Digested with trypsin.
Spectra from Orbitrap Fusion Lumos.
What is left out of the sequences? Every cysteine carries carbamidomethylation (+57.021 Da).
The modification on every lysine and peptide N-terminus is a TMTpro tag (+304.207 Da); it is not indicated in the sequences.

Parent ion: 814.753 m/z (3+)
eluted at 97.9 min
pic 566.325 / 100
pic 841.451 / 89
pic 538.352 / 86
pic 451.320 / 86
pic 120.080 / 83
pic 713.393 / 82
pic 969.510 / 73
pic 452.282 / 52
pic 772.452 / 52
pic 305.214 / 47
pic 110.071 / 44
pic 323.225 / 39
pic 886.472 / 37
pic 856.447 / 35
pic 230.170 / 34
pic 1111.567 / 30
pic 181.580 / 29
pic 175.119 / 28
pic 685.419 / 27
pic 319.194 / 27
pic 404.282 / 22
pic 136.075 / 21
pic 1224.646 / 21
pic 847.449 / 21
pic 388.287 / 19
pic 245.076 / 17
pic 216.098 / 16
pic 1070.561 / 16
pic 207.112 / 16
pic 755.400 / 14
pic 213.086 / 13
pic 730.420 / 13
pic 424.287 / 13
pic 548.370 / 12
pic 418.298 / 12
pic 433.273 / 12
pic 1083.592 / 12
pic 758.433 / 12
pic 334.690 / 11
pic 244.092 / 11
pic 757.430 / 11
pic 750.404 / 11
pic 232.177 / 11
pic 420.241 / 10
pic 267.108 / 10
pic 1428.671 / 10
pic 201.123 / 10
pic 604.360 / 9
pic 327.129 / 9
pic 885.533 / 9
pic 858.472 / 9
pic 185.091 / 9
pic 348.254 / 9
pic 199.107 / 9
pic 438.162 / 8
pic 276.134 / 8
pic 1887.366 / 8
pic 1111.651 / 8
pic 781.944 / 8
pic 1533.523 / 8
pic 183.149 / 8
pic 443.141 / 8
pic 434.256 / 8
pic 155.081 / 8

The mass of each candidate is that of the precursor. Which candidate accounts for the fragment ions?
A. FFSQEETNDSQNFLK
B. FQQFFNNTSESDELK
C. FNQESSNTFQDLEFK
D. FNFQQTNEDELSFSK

FNFQQTNEDELSFSK (D). Number of matched b and y ions: 2 for A, 3 for B, 4 for C and 12 for D.

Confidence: almost certain
Marked peaks:
120.080,imm. F
201.123,internal LS
216.098,internal TN
244.092,internal NE
245.076,internal ED
276.134,internal FQ
305.214,cleaved tag
424.287,a1
451.320,y1
452.282,b1
538.352,y2
566.325,b2
685.419,y3
713.393,b3
772.452,y4
841.451,b4
885.533,y5
969.510,b5
1070.561,b6
1428.671,b9